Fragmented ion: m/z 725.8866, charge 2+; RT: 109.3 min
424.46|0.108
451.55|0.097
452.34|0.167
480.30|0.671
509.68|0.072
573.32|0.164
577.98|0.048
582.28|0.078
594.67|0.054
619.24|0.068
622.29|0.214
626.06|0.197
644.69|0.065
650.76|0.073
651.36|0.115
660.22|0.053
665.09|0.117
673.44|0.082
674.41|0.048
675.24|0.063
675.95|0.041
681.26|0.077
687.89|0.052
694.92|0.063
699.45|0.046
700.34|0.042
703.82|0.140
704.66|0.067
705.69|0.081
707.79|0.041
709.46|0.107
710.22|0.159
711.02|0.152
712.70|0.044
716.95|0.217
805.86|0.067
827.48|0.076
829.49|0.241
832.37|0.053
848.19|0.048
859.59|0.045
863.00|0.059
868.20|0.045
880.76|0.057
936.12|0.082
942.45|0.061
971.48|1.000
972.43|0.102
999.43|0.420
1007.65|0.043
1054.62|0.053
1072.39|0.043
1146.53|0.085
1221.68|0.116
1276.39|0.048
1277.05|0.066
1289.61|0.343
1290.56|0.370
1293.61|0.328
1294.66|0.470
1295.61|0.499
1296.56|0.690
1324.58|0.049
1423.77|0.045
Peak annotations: 424.46 a1, 452.34 b1, 480.30 y4, 622.29 b3, 709.46 b4, 716.95 parent-H2O^2+, 829.49 y7, 942.45 y8, 971.48 b6, 972.43 b6 13C, 999.43 y9, 1054.62 b7-H2O
Suggested sequence: (tmtpro)-FGISFDTFGR (confidence 0.99)
Elemental formula: C62[13C]7H100N14[15N]2O18
Calculated mass: 1449.7577 Da
Mass error: +0.6 ppm
Matched intensity: 35%
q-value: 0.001
From protein: Methionine--tRNA ligase, cytoplasmic (Mars1, Q68FL6)
Position in protein: 349-358
Organism: Mus musculus
Measured neutral mass: 1449.759 Da
Order taken from the database: F5-D6, T7-R10

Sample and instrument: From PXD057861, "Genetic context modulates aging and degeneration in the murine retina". Sampled organism(s): Mus musculus. Recorded for this sample: material: retina; mixed conditions: nine mouse strains at 4, 12 and 18 months, both sexes, plus pooled carrier channel. enzyme=trypsin. MS/MS on Orbitrap Eclipse, fragmentation by CID. MS2 resolution: low (0.5 m/z tolerance).